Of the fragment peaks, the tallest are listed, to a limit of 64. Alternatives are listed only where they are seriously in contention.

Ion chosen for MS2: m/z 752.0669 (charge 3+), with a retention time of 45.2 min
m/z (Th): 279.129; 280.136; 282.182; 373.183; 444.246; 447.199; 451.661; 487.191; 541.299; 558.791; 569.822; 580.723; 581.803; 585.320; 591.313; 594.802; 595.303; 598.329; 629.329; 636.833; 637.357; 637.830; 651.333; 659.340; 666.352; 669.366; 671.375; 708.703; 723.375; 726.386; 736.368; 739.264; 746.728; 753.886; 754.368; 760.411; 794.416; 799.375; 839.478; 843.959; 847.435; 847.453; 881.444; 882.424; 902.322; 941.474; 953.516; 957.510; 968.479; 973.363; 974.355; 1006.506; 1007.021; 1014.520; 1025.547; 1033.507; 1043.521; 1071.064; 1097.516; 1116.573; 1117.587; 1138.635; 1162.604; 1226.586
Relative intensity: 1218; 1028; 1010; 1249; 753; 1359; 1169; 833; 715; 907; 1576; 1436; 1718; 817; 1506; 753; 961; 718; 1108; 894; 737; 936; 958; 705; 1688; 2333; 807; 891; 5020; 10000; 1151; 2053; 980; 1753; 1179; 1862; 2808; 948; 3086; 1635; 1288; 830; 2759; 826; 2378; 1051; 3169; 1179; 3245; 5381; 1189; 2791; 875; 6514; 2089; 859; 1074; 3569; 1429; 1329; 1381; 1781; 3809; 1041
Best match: IIN[+0.9840]EVKPTEIYNLGAQSHVK, probability 75%
Measured neutral mass: 2253.179 Da
Peak assignments: 598.329 is y5, 669.366 is y6 +A, 726.386 is y7 +G, 839.478 is y8 +L, 953.516 is y9 +N, 1116.573 is y10 +Y, 558.791 is y10++, 1014.520 is y18++, 1071.064 is y19++ +I, 1025.547 is b9, 1138.635 is b10 +I, 569.822 is b10++

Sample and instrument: The sample comes from Homo sapiens. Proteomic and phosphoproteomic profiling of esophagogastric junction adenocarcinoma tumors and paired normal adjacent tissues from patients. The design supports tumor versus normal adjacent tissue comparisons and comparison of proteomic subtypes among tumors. Conditions of this sample: material: esophagogastric junction tissue. Proteins were subjected to digestion with trypsin. Analysis was carried out on autoflex.